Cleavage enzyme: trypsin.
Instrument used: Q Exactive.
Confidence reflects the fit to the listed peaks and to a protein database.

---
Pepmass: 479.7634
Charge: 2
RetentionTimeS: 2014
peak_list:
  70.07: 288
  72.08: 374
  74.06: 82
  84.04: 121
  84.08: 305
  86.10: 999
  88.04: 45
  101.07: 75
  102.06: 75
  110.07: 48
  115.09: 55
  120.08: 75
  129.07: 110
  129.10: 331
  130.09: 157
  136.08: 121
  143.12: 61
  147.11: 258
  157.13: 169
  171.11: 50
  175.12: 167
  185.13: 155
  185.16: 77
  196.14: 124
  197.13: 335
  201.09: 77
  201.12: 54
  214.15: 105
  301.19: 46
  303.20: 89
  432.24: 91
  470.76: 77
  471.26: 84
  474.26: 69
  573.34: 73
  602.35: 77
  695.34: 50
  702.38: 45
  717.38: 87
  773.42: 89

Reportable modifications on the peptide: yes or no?
The answer is no.

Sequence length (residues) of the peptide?
9 residues long.

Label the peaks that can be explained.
[(147.11, "y(1)"), (303.20, "y(3)"), (432.24, "y(4)"), (602.35, "y(6)"), (717.38, "y(7)"), (129.10, "y(1)-H2O"), (130.09, "y(1)-NH3"), (695.34, "b(7)-H2O"), (101.07, "a(1)"), (214.15, "a(2)"), (470.76, "precursor-H2O 2+"), (143.12, "GI-CO internal"), (171.11, "GI internal"), (72.08, "immonium V"), (84.04, "immonium E-H2O"), (84.08, "immonium K-NH3"), (86.10, "immonium L/I"), (88.04, "immonium D"), (102.06, "immonium E"), (471.26, "precursor-H2O 2+ M+1")]

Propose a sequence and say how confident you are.
- QIDGIEGVK, probability 99%

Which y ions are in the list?
y1, y3, y4, y6 and y7.

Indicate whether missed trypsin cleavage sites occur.
No missed cleavages.